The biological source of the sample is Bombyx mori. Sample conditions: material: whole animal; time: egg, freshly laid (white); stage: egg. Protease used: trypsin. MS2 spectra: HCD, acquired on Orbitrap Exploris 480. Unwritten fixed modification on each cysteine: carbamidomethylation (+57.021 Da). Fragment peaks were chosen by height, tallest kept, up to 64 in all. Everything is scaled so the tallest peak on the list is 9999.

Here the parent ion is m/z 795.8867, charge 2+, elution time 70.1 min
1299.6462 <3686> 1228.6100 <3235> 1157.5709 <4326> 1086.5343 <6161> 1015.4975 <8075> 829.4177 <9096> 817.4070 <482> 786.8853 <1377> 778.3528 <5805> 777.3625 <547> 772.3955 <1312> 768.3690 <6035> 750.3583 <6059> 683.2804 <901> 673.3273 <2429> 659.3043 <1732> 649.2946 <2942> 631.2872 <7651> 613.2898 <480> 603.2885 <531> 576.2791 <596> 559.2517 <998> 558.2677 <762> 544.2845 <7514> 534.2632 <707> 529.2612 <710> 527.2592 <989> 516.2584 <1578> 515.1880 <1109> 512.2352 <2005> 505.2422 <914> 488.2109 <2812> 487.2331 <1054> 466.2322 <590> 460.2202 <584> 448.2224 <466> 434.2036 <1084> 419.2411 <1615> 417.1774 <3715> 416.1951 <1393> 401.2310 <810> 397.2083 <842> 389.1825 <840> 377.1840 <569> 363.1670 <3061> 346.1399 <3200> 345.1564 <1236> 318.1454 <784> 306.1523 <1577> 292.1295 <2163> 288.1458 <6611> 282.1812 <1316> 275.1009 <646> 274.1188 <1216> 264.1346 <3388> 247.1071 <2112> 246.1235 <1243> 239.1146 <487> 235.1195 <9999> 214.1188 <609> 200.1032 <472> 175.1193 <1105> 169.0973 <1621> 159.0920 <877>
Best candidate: QYAAAAWGVEPGAGSR
Match probability: 99%
Mods: none | Intensity explained: 53% | Cleavages seen: 10 of 15 | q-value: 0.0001
Assignments:
ion	m/z
W immonium	159.0920
y1	175.1193
internal AAA	214.1188
a2	264.1346
b2-18	274.1188
b2-17	275.1009
b2	292.1295
b3-18	345.1564
b3-17	346.1399
b3	363.1670
internal YAAA	377.1840
b4-18	416.1951
b4-17	417.1774
b4	434.2036
b5-18	487.2331
b5-17	488.2109
b5	505.2422
y6-17	527.2592
y6	544.2845
b6-18	558.2677
b6-17	559.2517
b6	576.2791
y7	673.3273
y8	772.3955
p-18^2+	786.8853
y9	829.4177
y10	1015.4975
y11	1086.5343
y12	1157.5709
y13	1228.6100
y14	1299.6462